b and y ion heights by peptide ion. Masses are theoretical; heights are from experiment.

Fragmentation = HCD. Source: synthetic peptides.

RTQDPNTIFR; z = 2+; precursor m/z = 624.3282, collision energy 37
175.119;24 y1
258.156;2 b2
322.187;5 y2
386.215;4 b3
407.196;4 b7++
435.271;2 y3
501.242;84 b4
536.319;2 y4
598.294;3 b5
712.337;7 b6
747.415;100 y6
813.385;13 b7
862.442;3 y7
926.469;5 b8
990.500;5 y8
1073.537;4 b9
1091.548;8 y9

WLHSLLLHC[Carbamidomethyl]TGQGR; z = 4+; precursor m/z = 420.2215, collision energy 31
175.119;9 y1
232.140;34 y2
334.196;4 b8+++
339.653;7 y6++
360.199;17 y3
408.182;75 y7++
417.220;61 y4
437.230;7 b3
460.238;23 y12+++
464.725;19 y8++
497.933;10 y13+++
500.790;3 b8++
518.268;71 y5
521.267;25 y9++
524.262;4 b4
577.809;15 y10++
621.325;42 y11++
637.346;3 b5
678.299;100 y6
689.854;4 y12++
750.430;3 b6
815.358;35 y7
928.442;9 y8
1041.526;2 y9

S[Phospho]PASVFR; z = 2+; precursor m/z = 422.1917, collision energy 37
175.119;34 y1
265.058;2 b2
322.187;15 y2
338.692;4 y6++
421.256;12 y3
508.288;100 y4
579.325;54 y5
676.378;9 y6

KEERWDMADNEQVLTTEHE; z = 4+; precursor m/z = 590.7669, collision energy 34
148.060;83 y1
258.108;5 y4++
258.145;6 b2
285.119;100 y2
387.187;5 b3
414.162;18 y3
422.701;15 b6++
488.221;22 b7++
515.210;37 y4
523.740;42 b8++
543.289;6 b4
581.253;51 b9++
616.257;91 y5
638.275;85 b10++
702.796;54 b11++
729.341;71 y6
766.825;43 b12++
828.410;31 y7
844.395;15 b6
975.435;8 b7
1046.472;8 b8
1161.499;12 b9

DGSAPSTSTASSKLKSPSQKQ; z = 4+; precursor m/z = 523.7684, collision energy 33
147.076;100 y1
173.056;30 b2
260.088;42 b3
275.171;26 y2
294.161;9 y5++
331.125;5 b4
401.725;3 y7++
403.230;3 y3
406.566;2 y11+++
458.267;5 y8++
490.262;5 y4
492.939;1 y14+++
522.314;2 y9++
526.621;2 y15+++
555.632;4 y16+++
565.830;4 y10++
587.315;21 y5
587.983;25 y17+++
609.346;12 y11++
644.865;11 y12++
674.347;19 y6
695.388;11 y13++
738.904;15 y14++
789.428;12 y15++
802.442;9 y7
832.944;23 y16++
881.471;3 y17++
915.526;5 y8